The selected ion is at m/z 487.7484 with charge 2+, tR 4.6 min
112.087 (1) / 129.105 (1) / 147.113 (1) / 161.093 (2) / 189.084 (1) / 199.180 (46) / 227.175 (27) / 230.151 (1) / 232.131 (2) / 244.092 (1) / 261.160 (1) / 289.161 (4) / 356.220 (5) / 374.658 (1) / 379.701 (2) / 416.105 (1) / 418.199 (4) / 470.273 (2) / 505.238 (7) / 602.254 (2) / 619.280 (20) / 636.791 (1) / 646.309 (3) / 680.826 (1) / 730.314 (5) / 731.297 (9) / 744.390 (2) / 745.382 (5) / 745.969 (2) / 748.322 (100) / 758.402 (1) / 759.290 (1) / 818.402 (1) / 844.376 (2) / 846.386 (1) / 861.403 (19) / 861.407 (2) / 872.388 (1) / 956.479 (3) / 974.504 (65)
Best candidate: ILENSEGGR
Match confidence: 0.50
Next best: IIENSEGGR (0.50)
Mass alone cannot separate the I and L versions.
Neutral mass: 973.482 Da
Annotated peaks for the first candidate: [(112.087, "immonium R-17"), (199.180, "a2"), (227.175, "b2"), (244.092, "internal EN"), (289.161, "y3"), (356.220, "b3"), (374.658, "y7^2+"), (418.199, "y4"), (505.238, "y5"), (602.254, "y6-17"), (619.280, "y6"), (730.314, "y7-18"), (731.297, "y7-17"), (748.322, "y7"), (844.376, "y8-17"), (861.407, "y8")]

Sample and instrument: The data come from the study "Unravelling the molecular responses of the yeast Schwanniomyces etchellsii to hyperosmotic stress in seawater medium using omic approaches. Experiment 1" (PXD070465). Digested with trypsin. The spectra were recorded on TripleTOF 6600+.